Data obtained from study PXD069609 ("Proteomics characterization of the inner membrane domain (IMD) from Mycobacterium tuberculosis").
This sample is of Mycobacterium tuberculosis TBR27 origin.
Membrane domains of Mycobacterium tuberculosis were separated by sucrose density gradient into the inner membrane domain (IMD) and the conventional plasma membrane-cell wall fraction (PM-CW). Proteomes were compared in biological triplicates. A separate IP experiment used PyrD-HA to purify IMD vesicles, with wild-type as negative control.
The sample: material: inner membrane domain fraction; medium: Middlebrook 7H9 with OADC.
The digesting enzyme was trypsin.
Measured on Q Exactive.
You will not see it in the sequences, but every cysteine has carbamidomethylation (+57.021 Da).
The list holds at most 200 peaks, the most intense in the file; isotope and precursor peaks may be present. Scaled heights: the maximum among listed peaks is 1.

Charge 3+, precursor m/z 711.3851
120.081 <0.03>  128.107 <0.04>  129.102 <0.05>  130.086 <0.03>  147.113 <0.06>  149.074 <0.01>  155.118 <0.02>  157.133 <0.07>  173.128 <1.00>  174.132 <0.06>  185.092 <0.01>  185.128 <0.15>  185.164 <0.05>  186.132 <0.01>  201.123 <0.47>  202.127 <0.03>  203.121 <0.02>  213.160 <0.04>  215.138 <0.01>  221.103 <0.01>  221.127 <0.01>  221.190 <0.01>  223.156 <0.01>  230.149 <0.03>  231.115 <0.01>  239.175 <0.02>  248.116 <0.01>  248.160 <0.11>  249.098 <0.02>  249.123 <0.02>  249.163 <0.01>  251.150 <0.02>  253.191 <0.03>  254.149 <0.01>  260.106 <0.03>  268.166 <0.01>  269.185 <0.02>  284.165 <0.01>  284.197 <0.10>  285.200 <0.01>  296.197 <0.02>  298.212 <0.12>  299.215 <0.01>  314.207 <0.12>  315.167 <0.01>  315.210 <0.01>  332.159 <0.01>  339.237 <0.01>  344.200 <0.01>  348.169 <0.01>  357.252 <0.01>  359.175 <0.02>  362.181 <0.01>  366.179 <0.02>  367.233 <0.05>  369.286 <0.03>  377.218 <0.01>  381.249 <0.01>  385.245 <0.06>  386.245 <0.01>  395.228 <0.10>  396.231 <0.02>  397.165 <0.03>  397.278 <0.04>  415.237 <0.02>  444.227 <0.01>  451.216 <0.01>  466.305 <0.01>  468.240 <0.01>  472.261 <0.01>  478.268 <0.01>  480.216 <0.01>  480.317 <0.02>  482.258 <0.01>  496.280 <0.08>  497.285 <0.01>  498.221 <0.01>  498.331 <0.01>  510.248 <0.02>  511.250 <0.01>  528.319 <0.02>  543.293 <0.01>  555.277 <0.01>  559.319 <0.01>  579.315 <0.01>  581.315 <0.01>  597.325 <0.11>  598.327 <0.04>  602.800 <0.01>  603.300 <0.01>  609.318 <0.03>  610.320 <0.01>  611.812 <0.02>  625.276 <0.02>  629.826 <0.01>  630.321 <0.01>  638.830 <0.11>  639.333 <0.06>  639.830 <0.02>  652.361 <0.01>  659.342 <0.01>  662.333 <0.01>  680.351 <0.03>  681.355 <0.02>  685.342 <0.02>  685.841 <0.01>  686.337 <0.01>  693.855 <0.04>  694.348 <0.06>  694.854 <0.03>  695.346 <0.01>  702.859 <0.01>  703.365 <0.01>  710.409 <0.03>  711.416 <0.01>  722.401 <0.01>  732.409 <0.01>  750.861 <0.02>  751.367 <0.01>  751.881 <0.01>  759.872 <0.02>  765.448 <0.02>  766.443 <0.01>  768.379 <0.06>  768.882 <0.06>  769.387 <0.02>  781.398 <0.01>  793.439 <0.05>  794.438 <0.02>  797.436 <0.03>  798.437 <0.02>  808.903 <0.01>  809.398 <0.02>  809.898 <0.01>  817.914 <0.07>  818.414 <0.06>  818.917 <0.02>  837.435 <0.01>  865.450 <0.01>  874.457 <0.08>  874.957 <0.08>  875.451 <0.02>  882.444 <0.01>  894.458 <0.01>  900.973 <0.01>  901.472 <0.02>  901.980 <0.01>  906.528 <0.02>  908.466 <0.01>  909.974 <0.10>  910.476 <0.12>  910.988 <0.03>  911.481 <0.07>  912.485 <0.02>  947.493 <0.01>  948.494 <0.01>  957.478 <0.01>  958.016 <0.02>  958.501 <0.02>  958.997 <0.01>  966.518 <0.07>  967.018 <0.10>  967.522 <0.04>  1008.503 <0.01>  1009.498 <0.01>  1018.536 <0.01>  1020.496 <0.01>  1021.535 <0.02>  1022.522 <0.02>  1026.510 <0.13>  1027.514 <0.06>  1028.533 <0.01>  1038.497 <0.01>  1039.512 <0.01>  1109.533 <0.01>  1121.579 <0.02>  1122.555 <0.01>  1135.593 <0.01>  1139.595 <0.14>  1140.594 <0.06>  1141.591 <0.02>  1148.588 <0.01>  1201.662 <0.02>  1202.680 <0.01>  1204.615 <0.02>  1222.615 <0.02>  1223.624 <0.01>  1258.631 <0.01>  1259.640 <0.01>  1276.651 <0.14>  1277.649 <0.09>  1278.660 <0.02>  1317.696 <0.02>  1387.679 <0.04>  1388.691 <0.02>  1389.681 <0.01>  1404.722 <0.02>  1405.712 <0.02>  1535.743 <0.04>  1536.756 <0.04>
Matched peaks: 147.11 y(1); 248.16 y(2); 395.23 y(3); 496.28 y(4); 597.33 y(5); 797.44 y(7); 1026.51 y(9); 1139.60 y(10); 1276.65 y(11); 638.83 y(11)(2+); 1404.72 y(12); 702.86 y(12)(2+); 1535.74 y(13); 768.38 y(13)(2+); 817.91 y(14)(2+); 874.46 y(15)(2+); 909.97 y(16)(2+); 966.52 y(17)(2+); 201.12 b(2); 314.21 b(3); 385.25 b(4); 498.33 b(5); 129.10 y(1)-H2O; 130.09 y(1)-NH3; 230.15 y(2)-H2O; 377.22 y(3)-H2O; 478.27 y(4)-H2O; 579.32 y(5)-H2O; 894.46 y(8)-NH3; 1008.50 y(9)-H2O; 1121.58 y(10)-H2O; 1258.63 y(11)-H2O; 629.83 y(11)-H2O(2+); 1387.68 y(12)-NH3; 693.86 y(12)-H2O(2+); 694.35 y(12)-NH3(2+); 759.87 y(13)-NH3(2+); 808.90 y(14)-H2O(2+); 809.40 y(14)-NH3(2+); 865.45 y(15)-H2O(2+); 900.97 y(16)-H2O(2+); 296.20 b(3)-H2O; 367.23 b(4)-H2O; 480.32 b(5)-H2O; 1317.70 b(12)-H2O; 1405.71 b(13)-NH3; 173.13 a(2); 357.25 a(4); 157.13 internal IA-CO; 185.13 internal IA; 185.16 internal VI-CO; 203.12 internal VM-CO; 213.16 internal VI; 215.14 internal IT; 221.13 internal TF-CO; 223.16 internal HL-CO; 231.12 internal VM; 249.12 internal TF; 251.15 internal HL; 260.11 internal MQ; 284.20 internal VIA; 298.21 internal IAL; 315.17 internal NSI; 344.20 internal LVM; 359.18 internal VMQ; 366.18 internal HLD; 397.17 internal MQH; 397.28 internal VIAL; 415.24 internal ALVM; 451.22 internal TTFT; 472.26 internal LVMQ; 480.22 internal HLDN; 510.25 internal MQHL; 120.08 immonium F; 174.13 a(2) M+1; 186.13 internal IA M+1; 202.13 b(2) M+1; 249.16 y(2) M+1; 285.20 internal VIA M+1; 299.22 internal IAL M+1; 315.21 b(3) M+1; 386.25 b(4) M+1; 396.23 y(3) M+1; 497.29 y(4) M+1; 511.25 internal MQHL M+1; 598.33 y(5) M+1; 630.32 y(11)-H2O(2+) M+1; 639.33 y(11)(2+) M+1; 639.83 y(11)(2+) M+2; 694.85 y(12)-NH3(2+) M+1; 695.35 y(12)-NH3(2+) M+2; 703.37 y(12)(2+) M+1; 768.88 y(13)(2+) M+1; 769.39 y(13)(2+) M+2; 798.44 y(7) M+1; 809.90 y(14)-NH3(2+) M+1; 818.41 y(14)(2+) M+1; 818.92 y(14)(2+) M+2; 874.96 y(15)(2+) M+1; 875.45 y(15)(2+) M+2; 910.48 y(16)(2+) M+1; 910.99 y(16)(2+) M+2; 967.02 y(17)(2+) M+1; 967.52 y(17)(2+) M+2; 1009.50 y(9)-H2O M+1; 1027.51 y(9) M+1; 1028.53 y(9) M+2; 1140.59 y(10) M+1; 1141.59 y(10) M+2; 1259.64 y(11)-H2O M+1; 1277.65 y(11) M+1; 1278.66 y(11) M+2; 1388.69 y(12)-NH3 M+1; 1389.68 y(12)-NH3 M+2; 1536.76 y(13) M+1
Putative peptide: TVIALVMQHLDNSITTFTK
Match probability: 0.99
Modified residues: none
Theoretical neutral mass: 2131.1347 Da
Precursor mass error: -0.6 ppm
Share of listed intensity explained: 83%
Cleavages seen: 15 of 18
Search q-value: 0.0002
Species: Mycobacterium tuberculosis
Residues the ladder does not order: T1-V2, D11-N12, S13-I14